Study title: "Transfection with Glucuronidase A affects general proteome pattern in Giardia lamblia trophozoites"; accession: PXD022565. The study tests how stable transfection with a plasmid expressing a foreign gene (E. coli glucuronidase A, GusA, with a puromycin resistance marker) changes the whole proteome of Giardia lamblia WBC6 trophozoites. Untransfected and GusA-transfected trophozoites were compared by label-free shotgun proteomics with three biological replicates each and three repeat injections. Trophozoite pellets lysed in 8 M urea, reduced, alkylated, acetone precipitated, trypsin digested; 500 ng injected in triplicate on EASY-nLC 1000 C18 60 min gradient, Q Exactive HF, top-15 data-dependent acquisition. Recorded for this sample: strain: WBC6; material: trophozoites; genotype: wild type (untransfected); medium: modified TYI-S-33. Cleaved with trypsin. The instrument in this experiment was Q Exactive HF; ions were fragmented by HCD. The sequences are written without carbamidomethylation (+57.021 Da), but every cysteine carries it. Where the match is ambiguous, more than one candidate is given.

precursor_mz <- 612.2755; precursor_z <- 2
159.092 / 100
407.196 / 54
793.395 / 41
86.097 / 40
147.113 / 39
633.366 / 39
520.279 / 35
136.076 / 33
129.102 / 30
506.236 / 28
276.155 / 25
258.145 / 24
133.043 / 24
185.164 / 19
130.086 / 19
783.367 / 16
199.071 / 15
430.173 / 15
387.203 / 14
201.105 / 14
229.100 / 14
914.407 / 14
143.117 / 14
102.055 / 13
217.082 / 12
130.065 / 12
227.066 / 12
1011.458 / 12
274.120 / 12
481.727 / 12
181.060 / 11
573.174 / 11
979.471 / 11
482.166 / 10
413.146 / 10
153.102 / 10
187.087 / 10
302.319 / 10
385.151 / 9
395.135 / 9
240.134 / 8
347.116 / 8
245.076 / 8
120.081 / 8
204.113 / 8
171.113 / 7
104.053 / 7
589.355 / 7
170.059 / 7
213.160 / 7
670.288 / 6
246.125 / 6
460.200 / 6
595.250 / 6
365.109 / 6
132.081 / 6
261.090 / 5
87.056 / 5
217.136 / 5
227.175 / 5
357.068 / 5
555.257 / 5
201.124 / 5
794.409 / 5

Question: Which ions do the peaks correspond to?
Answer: 147.113 [y1+ +K]; 276.155 [y2+ +E]; 407.196 [y3+ +M]; 520.279 [y4+ +L]; 633.366 [y5+ +L]; 793.395 [y6+ +C]; 979.471 [y7+ +W]; 245.076 [b2+ +ED]; 129.102 [y1-H2O+]; 130.086 [y1-NH3+]; 258.145 [y2-H2O+]; 481.727 [y7-NH3++]; 227.066 [b2-H2O+]; 413.146 [b3-H2O+]; 573.174 [b4-H2O+]; 102.055 [a1+]; 217.082 [a2+]; 227.175 [LL internal]; 246.125 [CL-CO internal]; 261.090 [ME internal]; 274.120 [CL internal]; 347.116 [WC internal]; 387.203 [CLL internal]; 460.200 [WCL internal]; 86.097 [L/I immonium]; 104.053 [M immonium]; 133.043 [C(cam) immonium]; 159.092 [W immonium]

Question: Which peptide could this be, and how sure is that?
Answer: EDWCLLMEK
Confidence: 0.99

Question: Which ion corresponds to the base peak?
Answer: You are looking at W immonium at m/z 159.092, which corresponds to the immonium ion of tryptophan.

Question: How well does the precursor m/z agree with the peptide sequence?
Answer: Against the calculated m/z of 612.2754, the error is +0.2 ppm.

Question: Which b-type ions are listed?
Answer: b2.

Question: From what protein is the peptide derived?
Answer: Putative annexin repeat protein (QR46_3708, A0A132NQN7), residues 149 to 157.